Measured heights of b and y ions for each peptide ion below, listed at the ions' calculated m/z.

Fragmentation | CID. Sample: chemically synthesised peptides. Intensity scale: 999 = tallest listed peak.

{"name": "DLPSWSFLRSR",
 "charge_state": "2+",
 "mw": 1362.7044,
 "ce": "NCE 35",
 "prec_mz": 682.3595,
 "moz": [229.12,262.15,326.17,339.71,383.22,413.20,418.25,476.26,519.78,531.34,568.30,595.30,599.28,624.85,678.40,686.31,765.44,833.38,946.47,951.52,1038.55,1102.57,1135.60,1189.60],
 "y": [2,7,1,1,2,1,2,7,9,3,145,6,1,999,1,1,9,1,1,4,4,7,5,10],
 "ion": ["b2","y2","b3","y5^2","y6^2","b4","y3","y7^2","y8^2","y4","y9^2","b10^2","b5","y10^2","y5","b6","y6","b7","b8","y7","y8","b9","y9","b10"]}

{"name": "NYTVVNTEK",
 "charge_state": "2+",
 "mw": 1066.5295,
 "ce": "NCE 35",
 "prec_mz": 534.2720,
 "moz": [246.13,276.16,278.11,345.20,377.20,379.16,395.72,477.25,478.23,491.25,577.30,590.31,689.38,691.34,790.43,792.39,921.43,953.49],
 "y": [1,6,356,3,19,80,9,78,62,95,39,298,258,15,999,29,11,5],
 "ion": ["y4^2","y2","b2","y6^2","y3","b3","y7^2","y8^2","b4","y4","b5","y5","y6","b6","y7","b7","b8","y8"]}

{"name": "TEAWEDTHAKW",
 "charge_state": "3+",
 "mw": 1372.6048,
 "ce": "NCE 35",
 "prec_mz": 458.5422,
 "moz": [167.10,205.10,231.10,271.15,302.13,321.67,333.19,379.19,404.23,443.71,485.70,488.21,536.75,541.29,572.26,585.26,617.26,636.79,642.34,732.28,757.36,886.41,970.39],
 "y": [5,35,214,5,40,121,12,33,23,87,5,11,230,6,999,31,5,60,11,20,11,17,1],
 "ion": ["y2^2","y1","b2","y4^2","b3","y5^2","y2","y6^2","y3","y7^2","b8^2","b4","y8^2","y4","y9^2","b10^2","b5","y10^2","y5","b6","y6","y7","b8"]}

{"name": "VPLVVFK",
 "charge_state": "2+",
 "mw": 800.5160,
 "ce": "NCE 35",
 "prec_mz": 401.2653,
 "moz": [147.11,197.13,294.18,303.20,310.21,351.73,393.25,409.28,492.32,508.35,605.40,655.42,702.45],
 "y": [5,55,12,9,15,999,30,9,46,8,205,11,206],
 "ion": ["y1","b2","y2","y5^2","b3","y6^2","y3","b4","y4","b5","y5","b6","y6"]}

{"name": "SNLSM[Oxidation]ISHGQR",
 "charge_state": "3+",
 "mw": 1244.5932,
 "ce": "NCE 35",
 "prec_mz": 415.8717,
 "moz": [152.09,175.12,202.08,249.13,292.65,303.18,315.17,349.19,360.20,402.20,422.71,443.71,466.22,472.22,497.26,522.77,536.25,549.23,579.79,584.29,662.32,697.37,749.35],
 "y": [1,7,295,24,67,7,160,102,15,23,392,2,999,4,13,880,2,16,52,13,4,3,3],
 "ion": ["y2^2","y1","b2","y4^2","y5^2","y2","b3","y6^2","y3","b4","y7^2","b8^2","y8^2","b9^2","y4","y9^2","b10^2","b5","y10^2","y5","b6","y6","b7"]}

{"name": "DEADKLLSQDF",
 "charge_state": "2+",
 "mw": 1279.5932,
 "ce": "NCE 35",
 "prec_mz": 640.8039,
 "moz": [245.08,281.11,316.11,393.21,409.17,431.14,436.72,483.25,496.20,500.75,518.77,558.26,559.24,583.29,609.29,672.32,722.37,785.40,850.47,872.44,965.49,1000.49,1036.53,1115.52],
 "y": [54,86,19,3,42,38,2,2,556,14,15,232,47,3,111,98,51,999,35,103,49,195,91,69],
 "ion": ["b2","y2","b3","b7^2","y3","b4","b8^2","y8^2","y4","b9^2","y9^2","b10^2","b5","y10^2","y5","b6","y6","b7","y7","b8","y8","b9","y9","b10"]}

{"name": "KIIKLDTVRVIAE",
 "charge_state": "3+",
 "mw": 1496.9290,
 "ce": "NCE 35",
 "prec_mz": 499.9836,
 "moz": [148.06,178.14,219.10,242.19,294.18,298.73,332.18,343.71,355.27,356.24,394.24,406.77,431.25,451.75,456.30,483.37,508.29,534.35,572.34,583.88,587.35,596.45,628.88,640.43,675.95,685.42,686.42,711.48,787.47,812.52,902.49,911.59,1015.58,1067.69,1143.67],
 "y": [129,1,209,36,4,16,14,9,49,146,10,21,19,174,54,85,8,30,103,73,100,46,286,510,874,999,238,24,186,6,53,3,41,2,7],
 "ion": ["y1","b3^2","y2","b2","y5^2","b5^2","y3","y6^2","b3","b6^2","y7^2","b7^2","y4","y8^2","b8^2","b4","y9^2","b9^2","y10^2","b10^2","y5","b5","y11^2","b11^2","b12^2","y12^2","y6","b6","y7","b7","y8","b8","y9","b9","y10"]}

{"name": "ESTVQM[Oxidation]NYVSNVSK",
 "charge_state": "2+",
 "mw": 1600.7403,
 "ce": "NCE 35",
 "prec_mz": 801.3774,
 "moz": [234.14,318.13,333.21,398.71,417.20,447.26,455.74,529.25,534.29,545.26,593.28,633.36,642.82,692.29,693.34,736.86,796.42,806.33,910.46,969.40,1057.50,1068.47,1155.50,1185.56,1269.54,1284.63,1368.61,1385.67,1455.64,1472.70],
 "y": [104,21,92,9,54,171,1,9,999,40,427,449,222,50,497,47,40,3,407,78,595,186,53,937,42,70,181,9,45,3],
 "ion": ["y2","b3","y3","y7^2","b4","y4","y8^2","y9^2","y5","b5","y10^2","y6","y11^2","b6","y12^2","y13^2","y7","b7","y8","b8","y9","b9","b10","y10","b11","y11","b12","y12","b13","y13"]}

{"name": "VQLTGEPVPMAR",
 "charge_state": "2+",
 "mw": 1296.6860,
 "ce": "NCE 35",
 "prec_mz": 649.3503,
 "moz": [228.13,246.16,335.69,341.22,377.20,400.21,442.27,474.25,479.24,499.29,535.79,573.32,599.82,628.33,670.37,725.38,799.41,824.45,856.43,921.50,957.48,1052.54,1070.57,1123.58,1198.62],
 "y": [183,15,5,137,8,6,127,507,17,64,159,23,56,504,999,14,134,398,406,22,424,47,555,38,1],
 "ion": ["b2","y2","y6^2","b3","y3","y7^2","b4","y4","y9^2","b5","y10^2","y5","y11^2","b6","y6","b7","y7","b8","y8","b9","y9","b10","y10","b11","y11"]}

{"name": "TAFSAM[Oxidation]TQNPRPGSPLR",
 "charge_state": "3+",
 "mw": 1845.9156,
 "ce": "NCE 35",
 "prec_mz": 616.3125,
 "moz": [173.09,175.12,193.13,265.16,288.20,320.16,385.26,391.74,407.19,440.26,472.29,478.23,497.28,529.31,561.31,611.29,611.84,625.27,626.36,685.35,720.87,726.31,764.39,780.37,782.46,836.91,837.92,854.37,873.44,879.52,968.41,993.56,1065.47,1221.57,1222.67],
 "y": [3,2,1,1,6,57,4,8,27,266,4,28,158,5,123,1,32,7,57,248,242,24,999,3,2,48,846,33,19,3,49,2,2,1,1],
 "ion": ["b2","y1","y3^2","y5^2","y2","b3","y3","y7^2","b4","y8^2","y4","b5","y9^2","y5","y10^2","b11^2","y11^2","b6","y6","y12^2","y13^2","b7","y14^2","b15^2","y7","b16^2","y15^2","b8","y16^2","y8","b9","y9","b10","b11","y11"]}

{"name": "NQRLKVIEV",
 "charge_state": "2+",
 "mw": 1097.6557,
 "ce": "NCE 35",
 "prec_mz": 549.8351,
 "moz": [243.11,247.13,294.19,320.70,360.21,370.23,399.21,426.77,428.78,459.28,491.30,492.81,512.29,587.38,640.39,700.46,739.46,852.54,856.56,981.58],
 "y": [311,189,6,23,144,131,156,440,26,105,999,69,220,60,416,30,660,713,56,23],
 "ion": ["b2","y2","y5^2","b5^2","y3","b6^2","b3","b7^2","y7^2","y4","b8^2","y8^2","b4","y5","b5","y6","b6","b7","y7","b8"]}

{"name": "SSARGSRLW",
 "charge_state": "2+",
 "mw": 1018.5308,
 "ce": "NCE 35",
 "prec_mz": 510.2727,
 "moz": [175.07,205.10,230.12,246.11,281.16,318.18,351.69,387.72,402.21,408.23,423.24,459.23,466.76,474.28,546.26,561.31,618.34,702.36,774.44,815.45,845.47],
 "y": [66,253,1,19,10,110,999,90,253,310,145,44,56,59,53,87,720,33,8,57,4],
 "ion": ["b2","y1","b5^2","b3","y4^2","y2","b7^2","y6^2","b4","b8^2","y7^2","b5","y8^2","y3","b6","y4","y5","b7","y6","b8","y7"]}